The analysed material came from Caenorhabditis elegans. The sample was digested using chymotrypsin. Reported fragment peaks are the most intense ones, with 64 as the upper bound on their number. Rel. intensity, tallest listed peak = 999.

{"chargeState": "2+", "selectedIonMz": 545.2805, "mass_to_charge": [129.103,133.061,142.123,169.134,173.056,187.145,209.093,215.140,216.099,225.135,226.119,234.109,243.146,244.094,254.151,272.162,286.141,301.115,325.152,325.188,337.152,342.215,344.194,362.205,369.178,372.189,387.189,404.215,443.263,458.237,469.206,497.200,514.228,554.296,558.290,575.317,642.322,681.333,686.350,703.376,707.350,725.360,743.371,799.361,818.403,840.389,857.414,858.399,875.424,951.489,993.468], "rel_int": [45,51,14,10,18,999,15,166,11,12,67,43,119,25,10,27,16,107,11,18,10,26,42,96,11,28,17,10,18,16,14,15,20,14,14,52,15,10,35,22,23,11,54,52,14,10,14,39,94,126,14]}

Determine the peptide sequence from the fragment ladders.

The precursor's neutral mass is 1088.546 Da, given m/z 545.2805 and charge 2+.

y-ion ladder, read starting at the C-terminus, from H2O plus a proton (19.018):
y1 133.061: +114.043 = N
y2 234.109: +101.048 = T
y3 362.205: +128.096 = K
y5 575.317: +213.112 = possibly G + R, or N + V
y6 703.376: +128.059 = Q
y7 818.403: +115.027 = D
y8 875.424: +57.021 = G
Last y ion to MH+: 214.13 = possibly L/I + T

b series from the N-terminal end, starting value H+ (1.007):
b2 215.140: +214.133 = possibly L/I + T
b3 272.162: +57.022 = G
b4 387.189: +115.027 = D

Putting the steps together: [214.133 Da]GDQ[213.112 Da]KTN. This is not a full sequence.

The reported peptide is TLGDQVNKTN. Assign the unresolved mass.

The gap of 214.133 is TL, calculated 214.132.
The gap of 213.112 is VN, calculated 213.111.
Peptide mass: 1088.546 Da (calculated).

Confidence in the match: very strong, 99%
Ions assigned:
y1 133.06
internal GD 173.06
a2 187.15
b2 215.14
y2-H2O 216.10
y2 234.11
internal NK 243.15
internal DQ 244.09
b3-H2O 254.15
b3 272.16
internal LGD 286.14
internal GDQ 301.12
internal VNK 342.22
y3-H2O 344.19
y3 362.21
b4-H2O 369.18
b4 387.19
internal VNKT 443.26
y4-H2O 458.24
y5-NH3 558.29
y5 575.32
y6-NH3 686.35
y6 703.38
y7 818.40
y8-H2O 857.41
y8-NH3 858.40
y8 875.42